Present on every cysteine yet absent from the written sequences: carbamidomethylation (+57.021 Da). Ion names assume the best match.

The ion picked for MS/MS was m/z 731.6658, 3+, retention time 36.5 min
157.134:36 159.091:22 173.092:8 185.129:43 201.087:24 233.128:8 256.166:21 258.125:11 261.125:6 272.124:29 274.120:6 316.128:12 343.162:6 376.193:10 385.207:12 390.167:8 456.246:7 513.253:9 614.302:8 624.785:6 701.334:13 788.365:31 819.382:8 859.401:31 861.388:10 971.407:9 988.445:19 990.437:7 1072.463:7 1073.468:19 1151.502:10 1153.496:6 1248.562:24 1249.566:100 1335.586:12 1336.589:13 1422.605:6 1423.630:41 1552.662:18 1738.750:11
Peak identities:
* 376.193 = y3
* 513.253 = y4
* 614.302 = y5
* 701.334 = y6
* 788.365 = y7
* 859.401 = y8
* 988.445 = y9
* 1151.502 = y10
* 1248.562 = y11
* 624.785 = y11++
* 1335.586 = y12
* 185.129 = b2
* 256.166 = b3
* 385.207 = b4
* 456.246 = b5
* 157.134 = a2
* 173.092 = internal-AE-CO
* 201.087 = internal-AE
* 233.128 = internal-PY-CO
* 258.125 = internal-AW
* 261.125 = internal-PY
* 272.124 = internal-AEA
* 316.128 = internal-WE
* 390.167 = internal-PYE
* 159.091 = immonium W
* 1336.589 = y12 13C
Sequence: ALAEAWESSPYEASSTHSNR
Reliability: 99%
PTMs: none
Monoisotopic mass: 2191.9770 Da
Explained intensity: 63%
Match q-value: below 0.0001
Protein match: Peptide hydrolase (SMACR_02942, A0A8S8ZYI8)
Precursor neutral mass: 2191.976 Da
Stretches of unproven order: A1-L2, W6-S8, S18-R20

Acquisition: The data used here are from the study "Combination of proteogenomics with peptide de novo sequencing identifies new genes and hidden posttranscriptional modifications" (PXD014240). Sample origin: Sordaria macrospora. Sample conditions: strain: R19027 (wild type); genotype: wild type; genome: PRJNA391581; material: mycelium; time: 7 days; medium: BMM liquid medium; method: trypsin digestion, pH 8. Protease: trypsin.